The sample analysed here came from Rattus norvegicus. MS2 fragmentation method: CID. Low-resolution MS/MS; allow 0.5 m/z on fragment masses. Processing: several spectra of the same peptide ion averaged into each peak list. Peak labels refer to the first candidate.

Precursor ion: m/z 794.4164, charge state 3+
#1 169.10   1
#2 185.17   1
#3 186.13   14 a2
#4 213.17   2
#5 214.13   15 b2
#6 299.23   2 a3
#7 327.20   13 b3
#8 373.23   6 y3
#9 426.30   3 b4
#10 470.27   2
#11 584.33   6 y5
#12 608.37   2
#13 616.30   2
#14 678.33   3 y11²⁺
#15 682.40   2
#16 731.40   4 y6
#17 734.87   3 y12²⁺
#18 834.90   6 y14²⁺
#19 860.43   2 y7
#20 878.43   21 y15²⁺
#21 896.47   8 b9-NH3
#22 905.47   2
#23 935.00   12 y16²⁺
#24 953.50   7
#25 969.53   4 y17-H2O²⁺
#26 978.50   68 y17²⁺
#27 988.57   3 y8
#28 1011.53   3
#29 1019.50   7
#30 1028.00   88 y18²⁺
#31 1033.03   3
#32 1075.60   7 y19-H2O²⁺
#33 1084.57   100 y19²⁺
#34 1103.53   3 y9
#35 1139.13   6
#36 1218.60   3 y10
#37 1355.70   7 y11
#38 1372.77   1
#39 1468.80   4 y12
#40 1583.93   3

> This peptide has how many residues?
21 residues.

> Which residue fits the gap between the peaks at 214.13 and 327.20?
Gap of 113.07 observed, consistent with residue mass 113.08 for leucine or isoleucine (L/I).

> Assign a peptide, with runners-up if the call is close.
- NVIVSLSSILHDDKEFPNPEK 0.99

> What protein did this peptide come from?
Cytochrome P450 2C11 (Cyp2c11, P08683), residues 386 to 406.

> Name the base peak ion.
m/z 1084.57 = y19²⁺; the last 19 residues (IVSLSSILHDDKEFPNPEK), charge 2+.

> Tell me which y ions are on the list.
y3, y5, y6, y7, y8, y9, y10, y11, y12, y14, y15, y16, y17, y18 and y19.

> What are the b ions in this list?
b2, b3 and b4.